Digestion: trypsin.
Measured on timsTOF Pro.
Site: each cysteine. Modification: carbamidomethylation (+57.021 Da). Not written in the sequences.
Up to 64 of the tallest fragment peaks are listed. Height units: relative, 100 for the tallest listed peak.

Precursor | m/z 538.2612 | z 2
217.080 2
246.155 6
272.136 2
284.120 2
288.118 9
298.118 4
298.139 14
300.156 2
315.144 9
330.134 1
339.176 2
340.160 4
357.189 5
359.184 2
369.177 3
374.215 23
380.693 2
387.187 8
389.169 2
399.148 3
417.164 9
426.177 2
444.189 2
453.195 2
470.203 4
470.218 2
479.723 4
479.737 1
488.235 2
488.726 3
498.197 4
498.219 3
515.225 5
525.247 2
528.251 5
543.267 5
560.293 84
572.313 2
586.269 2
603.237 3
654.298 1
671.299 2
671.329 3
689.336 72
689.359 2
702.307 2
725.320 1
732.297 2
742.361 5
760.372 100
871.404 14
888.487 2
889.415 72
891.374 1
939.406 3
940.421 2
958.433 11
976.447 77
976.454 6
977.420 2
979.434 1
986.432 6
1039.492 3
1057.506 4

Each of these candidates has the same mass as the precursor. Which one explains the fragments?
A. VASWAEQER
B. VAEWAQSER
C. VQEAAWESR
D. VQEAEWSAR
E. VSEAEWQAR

VSEAEWQAR, option E. In terms of matched b and y ions, the counts are 2 for A, 3 for B, 2 for C, 3 for D and 11 for E.

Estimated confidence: confident
Labelled peaks: 246.155 y2, 374.215 y3, 560.293 y4, 689.336 y5, 760.372 y6, 380.693 y6^2, 889.415 y7, 976.447 y8, 488.726 y8^2, 387.187 b4, 702.307 b6, 357.189 y3-NH3, 543.267 y4-NH3, 272.136 y4-NH3^2, 671.329 y5-H2O, 742.361 y6-H2O, 871.404 y7-H2O, 958.433 y8-H2O, 479.723 y8-H2O^2, 298.139 b3-H2O, 369.177 b4-H2O, 498.219 b5-H2O, 217.080 int. SE, 288.118 int. SEA, 315.144 int. WQ, 417.164 int. SEAE, 426.177 int. EWQ-H2O, 444.189 int. EWQ, 515.225 int. AEWQ